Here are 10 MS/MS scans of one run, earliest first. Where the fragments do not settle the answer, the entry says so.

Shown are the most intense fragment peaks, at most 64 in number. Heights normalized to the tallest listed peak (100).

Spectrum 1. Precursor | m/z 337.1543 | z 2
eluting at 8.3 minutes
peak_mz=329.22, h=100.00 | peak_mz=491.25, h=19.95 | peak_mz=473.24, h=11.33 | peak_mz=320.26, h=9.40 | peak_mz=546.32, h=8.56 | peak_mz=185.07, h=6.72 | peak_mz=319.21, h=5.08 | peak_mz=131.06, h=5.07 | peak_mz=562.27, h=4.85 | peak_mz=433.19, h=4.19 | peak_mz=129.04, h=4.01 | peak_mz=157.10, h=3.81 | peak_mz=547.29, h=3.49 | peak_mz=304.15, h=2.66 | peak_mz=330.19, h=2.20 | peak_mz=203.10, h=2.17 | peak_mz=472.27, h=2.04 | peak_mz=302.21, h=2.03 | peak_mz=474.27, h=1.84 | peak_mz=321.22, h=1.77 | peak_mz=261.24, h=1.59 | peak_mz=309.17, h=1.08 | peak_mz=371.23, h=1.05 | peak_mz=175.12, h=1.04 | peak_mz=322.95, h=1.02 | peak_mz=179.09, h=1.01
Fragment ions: nothing assigned
Candidate sequences: not identified

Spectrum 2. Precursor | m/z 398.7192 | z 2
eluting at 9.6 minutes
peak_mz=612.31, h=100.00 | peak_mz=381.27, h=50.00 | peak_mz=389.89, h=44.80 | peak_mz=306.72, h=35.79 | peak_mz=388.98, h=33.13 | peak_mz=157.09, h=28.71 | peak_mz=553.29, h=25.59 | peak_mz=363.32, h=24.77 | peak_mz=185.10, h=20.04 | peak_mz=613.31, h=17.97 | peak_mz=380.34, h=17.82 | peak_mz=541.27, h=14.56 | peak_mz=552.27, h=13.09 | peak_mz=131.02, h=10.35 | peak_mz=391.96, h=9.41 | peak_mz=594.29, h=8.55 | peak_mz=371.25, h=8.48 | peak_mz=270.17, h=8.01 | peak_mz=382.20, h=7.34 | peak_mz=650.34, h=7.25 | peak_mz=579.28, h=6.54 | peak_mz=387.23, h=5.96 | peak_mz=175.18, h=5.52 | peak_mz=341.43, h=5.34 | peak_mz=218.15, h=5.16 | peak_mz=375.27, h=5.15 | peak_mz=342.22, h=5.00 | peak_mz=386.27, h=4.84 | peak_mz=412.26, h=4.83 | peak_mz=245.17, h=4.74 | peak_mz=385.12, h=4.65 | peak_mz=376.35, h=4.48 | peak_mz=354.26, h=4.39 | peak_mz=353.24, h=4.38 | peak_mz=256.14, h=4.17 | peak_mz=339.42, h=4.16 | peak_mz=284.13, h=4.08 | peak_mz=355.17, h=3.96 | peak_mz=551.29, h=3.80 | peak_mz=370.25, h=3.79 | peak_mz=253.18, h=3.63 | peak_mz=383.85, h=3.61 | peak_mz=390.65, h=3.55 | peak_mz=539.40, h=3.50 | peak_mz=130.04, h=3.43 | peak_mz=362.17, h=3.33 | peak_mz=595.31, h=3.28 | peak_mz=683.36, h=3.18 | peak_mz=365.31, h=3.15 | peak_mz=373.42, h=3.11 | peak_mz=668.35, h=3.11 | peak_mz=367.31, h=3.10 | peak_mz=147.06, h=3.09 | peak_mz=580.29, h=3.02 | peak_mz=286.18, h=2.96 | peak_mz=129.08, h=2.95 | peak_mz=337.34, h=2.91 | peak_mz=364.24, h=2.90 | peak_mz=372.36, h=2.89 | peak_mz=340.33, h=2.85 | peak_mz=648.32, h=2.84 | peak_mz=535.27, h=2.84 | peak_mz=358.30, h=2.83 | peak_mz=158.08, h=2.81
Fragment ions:
ion	m/z
y1-H2O+	129.08
y1+	147.06
a2+	157.09
b2+	185.10
b3+	256.14
y2+	284.13
y5++	306.72
y6++	363.32
b4+	385.12
precursor-H2O++	389.89
y3+	412.26
y4+	541.27
y5-H2O+	594.29
y5+	612.31
y5+ isotope	613.31
b6+	650.34
Candidate sequences:
1) ALAEQHK: 95%

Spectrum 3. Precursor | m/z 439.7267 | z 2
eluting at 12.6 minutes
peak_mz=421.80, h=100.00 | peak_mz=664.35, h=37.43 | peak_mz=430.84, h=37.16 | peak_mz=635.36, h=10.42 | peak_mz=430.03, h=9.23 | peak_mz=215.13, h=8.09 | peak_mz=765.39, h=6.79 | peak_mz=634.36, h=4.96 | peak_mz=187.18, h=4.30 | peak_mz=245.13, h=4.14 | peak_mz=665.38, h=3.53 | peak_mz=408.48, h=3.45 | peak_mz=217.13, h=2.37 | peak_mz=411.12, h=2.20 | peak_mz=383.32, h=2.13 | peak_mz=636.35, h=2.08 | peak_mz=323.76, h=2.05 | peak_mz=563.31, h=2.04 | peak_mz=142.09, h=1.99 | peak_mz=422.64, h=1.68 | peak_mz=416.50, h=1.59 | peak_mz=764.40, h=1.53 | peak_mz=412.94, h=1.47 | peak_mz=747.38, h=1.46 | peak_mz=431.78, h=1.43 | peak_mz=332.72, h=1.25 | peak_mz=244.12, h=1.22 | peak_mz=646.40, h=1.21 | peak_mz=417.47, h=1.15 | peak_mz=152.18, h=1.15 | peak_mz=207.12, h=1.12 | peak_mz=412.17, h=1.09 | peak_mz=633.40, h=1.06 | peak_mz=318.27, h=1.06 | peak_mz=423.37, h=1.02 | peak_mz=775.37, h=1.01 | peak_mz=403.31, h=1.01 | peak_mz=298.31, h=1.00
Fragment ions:
ion	m/z
a2+	187.18
b2+	215.13
y2-NH3+	217.13
y6-H2O++	323.76
y7++	383.32
precursor-H2O++	430.84
y5+	563.31
y6+	664.35
y6+ isotope	665.38
y7+	765.39
Candidate sequences:
1) LTTEEASK: 80%

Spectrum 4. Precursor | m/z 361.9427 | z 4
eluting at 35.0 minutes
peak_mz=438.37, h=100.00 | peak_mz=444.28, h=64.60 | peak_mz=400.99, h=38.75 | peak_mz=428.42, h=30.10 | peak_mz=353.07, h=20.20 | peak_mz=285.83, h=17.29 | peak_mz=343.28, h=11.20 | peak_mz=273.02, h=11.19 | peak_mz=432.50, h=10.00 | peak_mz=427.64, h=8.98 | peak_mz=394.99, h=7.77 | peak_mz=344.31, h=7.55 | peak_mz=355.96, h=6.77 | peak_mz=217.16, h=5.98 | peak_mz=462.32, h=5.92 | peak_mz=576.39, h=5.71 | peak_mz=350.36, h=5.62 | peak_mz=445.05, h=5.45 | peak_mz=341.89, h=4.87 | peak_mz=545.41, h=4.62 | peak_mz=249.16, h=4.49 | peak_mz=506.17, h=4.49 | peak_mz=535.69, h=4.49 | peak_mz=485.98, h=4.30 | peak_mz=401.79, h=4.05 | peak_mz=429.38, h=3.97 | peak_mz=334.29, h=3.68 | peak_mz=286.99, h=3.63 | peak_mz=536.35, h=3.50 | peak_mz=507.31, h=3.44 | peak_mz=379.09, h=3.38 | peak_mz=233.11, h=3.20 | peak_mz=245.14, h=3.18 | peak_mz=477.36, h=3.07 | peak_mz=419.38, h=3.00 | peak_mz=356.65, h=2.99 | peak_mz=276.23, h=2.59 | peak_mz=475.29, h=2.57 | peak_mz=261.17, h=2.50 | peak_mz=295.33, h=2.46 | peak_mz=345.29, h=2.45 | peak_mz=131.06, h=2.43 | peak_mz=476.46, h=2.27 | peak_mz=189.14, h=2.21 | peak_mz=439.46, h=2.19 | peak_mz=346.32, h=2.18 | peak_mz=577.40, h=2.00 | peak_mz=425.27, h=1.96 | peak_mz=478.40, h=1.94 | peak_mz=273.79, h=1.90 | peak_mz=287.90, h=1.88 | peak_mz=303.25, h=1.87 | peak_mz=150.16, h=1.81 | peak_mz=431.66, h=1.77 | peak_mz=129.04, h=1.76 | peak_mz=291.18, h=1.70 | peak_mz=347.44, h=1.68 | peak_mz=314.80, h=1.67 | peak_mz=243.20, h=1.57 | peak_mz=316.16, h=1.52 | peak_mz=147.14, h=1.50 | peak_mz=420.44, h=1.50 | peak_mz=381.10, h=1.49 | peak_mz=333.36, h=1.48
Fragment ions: nothing assigned
Candidate sequences: none found

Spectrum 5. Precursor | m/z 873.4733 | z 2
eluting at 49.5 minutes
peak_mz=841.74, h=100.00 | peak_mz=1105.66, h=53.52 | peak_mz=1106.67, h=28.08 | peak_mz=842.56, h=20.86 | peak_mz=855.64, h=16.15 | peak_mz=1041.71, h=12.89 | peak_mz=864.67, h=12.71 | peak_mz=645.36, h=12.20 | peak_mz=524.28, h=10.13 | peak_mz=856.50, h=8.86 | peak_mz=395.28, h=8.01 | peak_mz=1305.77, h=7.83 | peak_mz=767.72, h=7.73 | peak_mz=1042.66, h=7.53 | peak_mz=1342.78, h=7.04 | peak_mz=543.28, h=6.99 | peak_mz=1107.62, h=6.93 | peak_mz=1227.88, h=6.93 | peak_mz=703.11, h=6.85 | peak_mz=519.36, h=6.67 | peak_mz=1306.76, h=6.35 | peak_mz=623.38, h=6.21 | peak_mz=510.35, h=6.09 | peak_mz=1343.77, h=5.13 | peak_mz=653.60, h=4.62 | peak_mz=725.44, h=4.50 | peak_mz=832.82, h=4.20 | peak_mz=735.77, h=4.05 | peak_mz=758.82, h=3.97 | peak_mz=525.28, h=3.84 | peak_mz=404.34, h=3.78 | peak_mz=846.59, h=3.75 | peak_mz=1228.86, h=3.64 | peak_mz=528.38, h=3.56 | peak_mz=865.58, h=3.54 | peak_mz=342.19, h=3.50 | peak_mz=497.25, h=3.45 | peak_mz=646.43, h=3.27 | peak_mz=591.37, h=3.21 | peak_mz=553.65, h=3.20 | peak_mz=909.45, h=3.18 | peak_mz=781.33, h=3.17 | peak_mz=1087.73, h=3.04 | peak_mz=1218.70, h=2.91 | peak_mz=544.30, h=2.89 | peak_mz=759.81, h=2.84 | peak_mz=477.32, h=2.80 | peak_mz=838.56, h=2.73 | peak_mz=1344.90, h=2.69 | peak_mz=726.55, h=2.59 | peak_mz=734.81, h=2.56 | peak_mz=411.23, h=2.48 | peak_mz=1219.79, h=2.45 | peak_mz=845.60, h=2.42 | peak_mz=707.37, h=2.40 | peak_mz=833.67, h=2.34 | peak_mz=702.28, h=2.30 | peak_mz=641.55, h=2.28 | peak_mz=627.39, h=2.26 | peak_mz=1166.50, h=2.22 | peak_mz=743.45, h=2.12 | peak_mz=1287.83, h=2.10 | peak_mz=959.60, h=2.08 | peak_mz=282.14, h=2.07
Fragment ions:
ion	m/z
b3+	342.19
y4+	404.34
b5-H2O+	510.35
y5+	519.36
b5+	528.38
b6-H2O+	623.38
b6+	641.55
y7+	781.33
precursor-H2O++	864.67
y8+	909.45
y10+	1105.66
y10+ isotope	1106.67
y11+	1218.70
y11+ isotope	1219.79
b11+	1227.88
b11+ isotope	1228.86
y12-H2O+	1287.83
y12+	1305.77
y12+ isotope	1306.76
b12+	1342.78
b12+ isotope	1343.77
Candidate sequences:
1) VIEVSIPVKM[Oxidation]DDGSIK: 99%

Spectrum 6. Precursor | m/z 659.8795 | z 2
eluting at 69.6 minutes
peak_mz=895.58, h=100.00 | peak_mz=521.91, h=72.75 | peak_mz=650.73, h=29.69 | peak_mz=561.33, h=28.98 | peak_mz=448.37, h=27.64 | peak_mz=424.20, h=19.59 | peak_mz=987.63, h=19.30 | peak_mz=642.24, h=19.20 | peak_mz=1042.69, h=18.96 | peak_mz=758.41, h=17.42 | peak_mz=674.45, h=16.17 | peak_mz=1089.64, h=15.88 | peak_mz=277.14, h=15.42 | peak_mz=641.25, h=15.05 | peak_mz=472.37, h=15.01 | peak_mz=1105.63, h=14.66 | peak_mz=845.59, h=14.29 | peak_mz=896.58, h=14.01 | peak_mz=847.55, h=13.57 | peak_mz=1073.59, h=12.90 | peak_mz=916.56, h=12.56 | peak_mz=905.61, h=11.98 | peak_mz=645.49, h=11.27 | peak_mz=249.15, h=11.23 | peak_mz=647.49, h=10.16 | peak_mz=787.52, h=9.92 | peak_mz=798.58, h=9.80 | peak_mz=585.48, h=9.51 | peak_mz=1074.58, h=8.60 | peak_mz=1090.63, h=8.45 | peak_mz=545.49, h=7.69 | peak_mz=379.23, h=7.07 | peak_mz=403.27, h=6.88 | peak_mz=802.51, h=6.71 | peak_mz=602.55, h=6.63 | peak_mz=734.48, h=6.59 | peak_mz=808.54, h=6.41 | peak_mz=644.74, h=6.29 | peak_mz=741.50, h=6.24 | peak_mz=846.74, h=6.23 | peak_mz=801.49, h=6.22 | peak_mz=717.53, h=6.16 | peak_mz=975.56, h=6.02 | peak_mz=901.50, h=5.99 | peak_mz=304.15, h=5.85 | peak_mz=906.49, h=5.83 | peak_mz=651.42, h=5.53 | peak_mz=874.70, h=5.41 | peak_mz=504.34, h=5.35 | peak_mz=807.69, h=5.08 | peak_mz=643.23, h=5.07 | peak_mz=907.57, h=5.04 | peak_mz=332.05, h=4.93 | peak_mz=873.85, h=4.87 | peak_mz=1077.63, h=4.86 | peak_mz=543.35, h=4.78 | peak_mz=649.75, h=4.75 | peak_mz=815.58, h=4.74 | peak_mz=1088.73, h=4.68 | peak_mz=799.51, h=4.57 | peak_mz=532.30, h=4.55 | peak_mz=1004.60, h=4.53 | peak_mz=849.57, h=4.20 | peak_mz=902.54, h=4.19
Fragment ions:
ion	m/z
a2+	249.15
b2+	277.14
b3+	424.20
y9++	448.37
y4+	472.37
b4-NH3+	504.34
y10++	521.91
b5-NH3+	561.33
y5+	585.48
precursor-H2O++	650.73
b7+	734.48
y7+	741.50
y8+	798.58
y8+ isotope	799.51
b8+	847.55
y9+	895.58
y9+ isotope	896.58
a9+	916.56
y10+	1042.69
Candidate sequences:
1) YIFPGGVIPSLR: 95%

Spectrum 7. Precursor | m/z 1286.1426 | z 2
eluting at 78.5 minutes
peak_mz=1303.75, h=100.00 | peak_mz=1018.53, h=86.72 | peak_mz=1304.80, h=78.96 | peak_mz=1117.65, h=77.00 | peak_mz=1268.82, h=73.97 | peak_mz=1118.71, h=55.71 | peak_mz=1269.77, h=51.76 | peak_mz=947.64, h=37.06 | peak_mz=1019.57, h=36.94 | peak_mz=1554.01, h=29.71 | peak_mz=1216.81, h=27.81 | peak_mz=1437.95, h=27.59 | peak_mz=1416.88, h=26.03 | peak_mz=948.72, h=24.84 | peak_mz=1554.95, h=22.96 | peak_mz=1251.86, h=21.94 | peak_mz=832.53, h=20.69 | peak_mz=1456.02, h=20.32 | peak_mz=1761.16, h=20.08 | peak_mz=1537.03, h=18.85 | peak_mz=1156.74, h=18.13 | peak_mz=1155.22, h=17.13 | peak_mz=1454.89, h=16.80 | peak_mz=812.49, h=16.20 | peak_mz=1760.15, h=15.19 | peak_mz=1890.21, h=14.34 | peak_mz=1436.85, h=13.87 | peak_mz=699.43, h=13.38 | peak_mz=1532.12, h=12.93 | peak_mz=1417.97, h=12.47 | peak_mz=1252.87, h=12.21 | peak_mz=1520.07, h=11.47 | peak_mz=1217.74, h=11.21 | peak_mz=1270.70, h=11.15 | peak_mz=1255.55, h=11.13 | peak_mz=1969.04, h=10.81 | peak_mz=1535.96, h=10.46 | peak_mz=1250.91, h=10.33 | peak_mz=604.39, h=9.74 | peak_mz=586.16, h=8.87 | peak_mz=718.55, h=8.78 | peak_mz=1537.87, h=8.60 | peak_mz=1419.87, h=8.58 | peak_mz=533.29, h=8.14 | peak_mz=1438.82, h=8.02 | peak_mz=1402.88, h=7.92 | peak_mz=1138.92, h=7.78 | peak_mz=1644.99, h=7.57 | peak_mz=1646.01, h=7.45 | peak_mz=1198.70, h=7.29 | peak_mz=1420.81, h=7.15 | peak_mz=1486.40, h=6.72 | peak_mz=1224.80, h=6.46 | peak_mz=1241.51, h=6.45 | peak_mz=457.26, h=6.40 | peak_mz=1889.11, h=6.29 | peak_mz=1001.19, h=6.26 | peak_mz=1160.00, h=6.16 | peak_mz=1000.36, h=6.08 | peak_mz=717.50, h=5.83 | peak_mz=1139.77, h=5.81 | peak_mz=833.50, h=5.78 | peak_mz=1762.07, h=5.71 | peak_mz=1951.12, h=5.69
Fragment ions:
ion	m/z
b4+	457.26
y4+	533.29
y5+	604.39
y6-H2O+	699.43
y6+	717.50
b7+	812.49
y7+	832.53
y7+ isotope	833.50
y8+	947.64
y8+ isotope	948.72
y9+	1018.53
y9+ isotope	1019.57
y10+	1117.65
y10+ isotope	1118.71
y11-H2O+	1198.70
y11+	1216.81
y11+ isotope	1217.74
b11-H2O+	1250.91
b11-NH3+	1251.86
b11-NH3+ isotope	1252.87
b11+	1268.82
b11+ isotope	1269.77
y12+	1303.75
y12+ isotope	1304.80
y13+	1416.88
y13+ isotope	1417.97
b13-H2O+	1436.85
b13-NH3+	1437.95
b13-NH3+ isotope	1438.82
b13+	1454.89
b14-H2O+	1535.96
b14-NH3+	1537.03
b14-NH3+ isotope	1537.87
b14+	1554.01
b14+ isotope	1554.95
y15+	1644.99
y15+ isotope	1646.01
y16+	1760.15
y16+ isotope	1761.16
y17+	1889.11
b18-NH3+	1951.12
Candidate sequences:
1) DILDILEDNNISVVADDLAQETR: 99%

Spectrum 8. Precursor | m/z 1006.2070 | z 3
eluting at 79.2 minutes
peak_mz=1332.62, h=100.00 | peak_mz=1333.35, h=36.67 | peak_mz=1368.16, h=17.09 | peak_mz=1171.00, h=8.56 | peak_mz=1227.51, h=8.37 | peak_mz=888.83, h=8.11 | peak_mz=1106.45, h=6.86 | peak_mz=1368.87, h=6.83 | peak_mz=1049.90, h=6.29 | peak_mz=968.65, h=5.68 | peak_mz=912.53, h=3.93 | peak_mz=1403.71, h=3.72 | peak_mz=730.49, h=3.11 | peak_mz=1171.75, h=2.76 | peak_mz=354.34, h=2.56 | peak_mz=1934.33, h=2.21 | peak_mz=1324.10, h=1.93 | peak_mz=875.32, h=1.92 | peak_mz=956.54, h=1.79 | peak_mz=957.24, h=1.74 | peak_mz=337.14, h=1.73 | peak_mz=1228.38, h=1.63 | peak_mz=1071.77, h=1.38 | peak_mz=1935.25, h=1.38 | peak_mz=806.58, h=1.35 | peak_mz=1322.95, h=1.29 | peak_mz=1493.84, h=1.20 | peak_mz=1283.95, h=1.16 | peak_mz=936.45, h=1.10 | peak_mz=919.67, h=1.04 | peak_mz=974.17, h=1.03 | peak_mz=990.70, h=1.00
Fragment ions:
ion	m/z
b4+	354.34
y6+	730.49
b8+	806.58
y24+++	888.83
y25+++	912.53
b9+	919.67
y27+++	968.65
b10+	990.70
y19++	1049.90
y9+	1071.77
y20++	1106.45
y21++	1171.00
y22++	1227.51
y24++	1332.62
y25++	1368.16
y26++	1403.71
Candidate sequences:
1) NPAAPILEIADYGVVGDLHEIVPMLIEK: 99%

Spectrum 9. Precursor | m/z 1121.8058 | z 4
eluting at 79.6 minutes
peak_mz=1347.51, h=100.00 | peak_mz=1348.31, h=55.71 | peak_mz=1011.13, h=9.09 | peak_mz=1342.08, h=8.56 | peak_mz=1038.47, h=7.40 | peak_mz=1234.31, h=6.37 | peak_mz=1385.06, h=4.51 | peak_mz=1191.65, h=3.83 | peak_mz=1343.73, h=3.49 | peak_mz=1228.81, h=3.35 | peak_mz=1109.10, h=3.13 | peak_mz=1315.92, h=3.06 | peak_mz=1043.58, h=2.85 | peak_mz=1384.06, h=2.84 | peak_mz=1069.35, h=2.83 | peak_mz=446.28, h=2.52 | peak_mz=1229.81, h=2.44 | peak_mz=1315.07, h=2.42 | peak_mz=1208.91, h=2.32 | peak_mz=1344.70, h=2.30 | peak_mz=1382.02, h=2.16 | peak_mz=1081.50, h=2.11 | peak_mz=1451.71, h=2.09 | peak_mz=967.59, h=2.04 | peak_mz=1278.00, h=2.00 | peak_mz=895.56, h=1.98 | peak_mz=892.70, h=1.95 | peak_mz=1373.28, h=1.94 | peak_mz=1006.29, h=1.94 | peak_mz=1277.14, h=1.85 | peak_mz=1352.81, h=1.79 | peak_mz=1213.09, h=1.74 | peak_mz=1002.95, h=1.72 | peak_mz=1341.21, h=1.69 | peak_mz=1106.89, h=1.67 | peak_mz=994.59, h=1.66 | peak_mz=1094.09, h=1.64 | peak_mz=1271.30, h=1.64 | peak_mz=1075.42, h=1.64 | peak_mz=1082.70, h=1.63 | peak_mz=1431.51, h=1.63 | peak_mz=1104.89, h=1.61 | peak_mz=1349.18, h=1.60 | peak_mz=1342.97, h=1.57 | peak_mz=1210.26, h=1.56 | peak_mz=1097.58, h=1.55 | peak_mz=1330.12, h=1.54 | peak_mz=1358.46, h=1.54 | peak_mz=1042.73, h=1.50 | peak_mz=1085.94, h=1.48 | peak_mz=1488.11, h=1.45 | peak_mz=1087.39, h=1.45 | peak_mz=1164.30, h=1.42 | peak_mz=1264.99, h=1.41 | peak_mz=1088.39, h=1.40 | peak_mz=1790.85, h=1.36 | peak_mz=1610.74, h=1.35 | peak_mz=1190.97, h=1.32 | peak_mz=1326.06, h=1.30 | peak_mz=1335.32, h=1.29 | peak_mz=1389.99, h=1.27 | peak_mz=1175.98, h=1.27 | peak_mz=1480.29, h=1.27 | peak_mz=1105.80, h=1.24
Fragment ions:
ion	m/z
b4+	446.28
y9+	967.59
y21++	1208.91
b21-H2O++	1228.81
y34+++	1315.07
b35+++	1342.08
b36+++	1385.06
Candidate sequences:
1) IGFQPNEESVQEIIELNKLEYIDLEGMFTHFATADEVSK: 80%

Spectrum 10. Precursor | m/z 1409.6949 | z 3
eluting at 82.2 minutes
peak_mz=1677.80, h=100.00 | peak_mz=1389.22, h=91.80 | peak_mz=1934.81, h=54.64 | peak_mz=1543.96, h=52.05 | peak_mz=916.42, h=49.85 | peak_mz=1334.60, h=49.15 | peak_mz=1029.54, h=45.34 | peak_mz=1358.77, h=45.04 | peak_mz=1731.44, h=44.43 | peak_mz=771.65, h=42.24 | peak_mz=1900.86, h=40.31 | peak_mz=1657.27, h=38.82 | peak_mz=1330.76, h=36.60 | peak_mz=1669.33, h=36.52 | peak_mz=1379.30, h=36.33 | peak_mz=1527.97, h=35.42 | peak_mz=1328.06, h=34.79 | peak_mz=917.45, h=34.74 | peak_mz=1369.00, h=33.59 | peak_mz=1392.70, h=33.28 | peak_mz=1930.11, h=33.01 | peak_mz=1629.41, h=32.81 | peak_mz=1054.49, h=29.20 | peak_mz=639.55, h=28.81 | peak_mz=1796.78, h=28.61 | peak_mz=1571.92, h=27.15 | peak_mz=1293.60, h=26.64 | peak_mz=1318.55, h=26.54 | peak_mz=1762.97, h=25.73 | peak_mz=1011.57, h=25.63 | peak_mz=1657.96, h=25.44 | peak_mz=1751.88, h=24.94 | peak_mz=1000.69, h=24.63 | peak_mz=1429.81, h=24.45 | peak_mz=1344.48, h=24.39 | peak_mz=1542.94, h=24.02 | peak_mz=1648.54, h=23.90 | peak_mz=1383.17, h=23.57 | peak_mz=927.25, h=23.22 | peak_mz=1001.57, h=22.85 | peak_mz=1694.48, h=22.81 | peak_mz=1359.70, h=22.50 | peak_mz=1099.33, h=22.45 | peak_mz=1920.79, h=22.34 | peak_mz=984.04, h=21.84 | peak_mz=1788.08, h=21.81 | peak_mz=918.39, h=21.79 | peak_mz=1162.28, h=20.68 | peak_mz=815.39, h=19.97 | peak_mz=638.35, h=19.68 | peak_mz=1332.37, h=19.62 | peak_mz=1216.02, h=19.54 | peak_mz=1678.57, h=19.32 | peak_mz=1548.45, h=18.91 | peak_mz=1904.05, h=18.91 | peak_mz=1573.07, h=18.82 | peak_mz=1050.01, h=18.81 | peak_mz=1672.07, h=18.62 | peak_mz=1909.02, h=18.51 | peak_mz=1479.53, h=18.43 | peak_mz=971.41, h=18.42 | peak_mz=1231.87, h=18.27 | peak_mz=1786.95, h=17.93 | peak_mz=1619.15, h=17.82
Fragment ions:
ion	m/z
y5+	638.35
y7+	916.42
y7+ isotope	917.45
y8-H2O+	1011.57
y8+	1029.54
b19++	1050.01
b20++	1099.33
b12+	1330.76
y11+	1358.77
y11+ isotope	1359.70
y24++	1392.70
y12+	1429.81
b14+ or y13+	1542.94
b15+	1657.96
y14+	1672.07
b16+	1786.95
b16+ isotope	1788.08
Candidate sequences:
1) TPGDLTFEIINELVDEIVVVEETEIAESILFMM[Oxidation]ESQK: 65%
2) TPGDLTFEIINELVDEIVVVEETEIAESILFM[Oxidation]MESQK: 25%
Positional isomers that this scan does not fully resolve.

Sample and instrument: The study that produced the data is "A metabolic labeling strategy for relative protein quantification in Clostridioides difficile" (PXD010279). Sample source (organism): Clostridioides difficile 630. The sample: strain: 630Δerm; material: cells; extract: cytosolic protein fraction; medium: brain heart infusion (BHI) complex medium; time: late exponential phase; internal standard: 15N-labelled cells grown on 15N-CDCM. The peptides result from digestion with trypsin. Precursors were fragmented using CID; instrument: LTQ Orbitrap Velos. Fragment tolerance: 0.5 m/z.